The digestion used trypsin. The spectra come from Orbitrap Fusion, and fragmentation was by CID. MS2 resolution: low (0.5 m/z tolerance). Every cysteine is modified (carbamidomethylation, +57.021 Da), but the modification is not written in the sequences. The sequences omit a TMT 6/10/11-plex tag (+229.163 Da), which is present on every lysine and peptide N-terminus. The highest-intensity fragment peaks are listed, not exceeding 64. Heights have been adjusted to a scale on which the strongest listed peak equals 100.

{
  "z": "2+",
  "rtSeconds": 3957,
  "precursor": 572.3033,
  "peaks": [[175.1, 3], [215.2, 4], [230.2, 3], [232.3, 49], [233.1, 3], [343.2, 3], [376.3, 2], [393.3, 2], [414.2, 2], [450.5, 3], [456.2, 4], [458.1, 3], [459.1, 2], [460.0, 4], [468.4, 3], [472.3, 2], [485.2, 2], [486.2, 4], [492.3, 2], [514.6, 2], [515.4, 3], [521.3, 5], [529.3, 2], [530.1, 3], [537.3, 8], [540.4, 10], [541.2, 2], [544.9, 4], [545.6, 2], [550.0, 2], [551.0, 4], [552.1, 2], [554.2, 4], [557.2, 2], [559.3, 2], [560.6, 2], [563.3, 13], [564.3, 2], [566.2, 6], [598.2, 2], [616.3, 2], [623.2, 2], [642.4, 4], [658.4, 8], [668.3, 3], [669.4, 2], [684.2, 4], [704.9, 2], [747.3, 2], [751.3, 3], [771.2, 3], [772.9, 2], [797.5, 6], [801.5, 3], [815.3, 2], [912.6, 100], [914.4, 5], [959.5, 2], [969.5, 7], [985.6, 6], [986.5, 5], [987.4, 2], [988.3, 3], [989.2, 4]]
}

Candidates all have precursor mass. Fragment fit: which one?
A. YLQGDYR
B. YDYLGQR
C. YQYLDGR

It's C: YQYLDGR.

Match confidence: very strong
Peaks accounted for:
y1: 175.1
y2: 232.3
b1: 393.3
b2: 521.3
precursor-H2O 2+: 563.3
b3: 684.2
y6: 751.3
b4: 797.5
b5: 912.6
b6: 969.5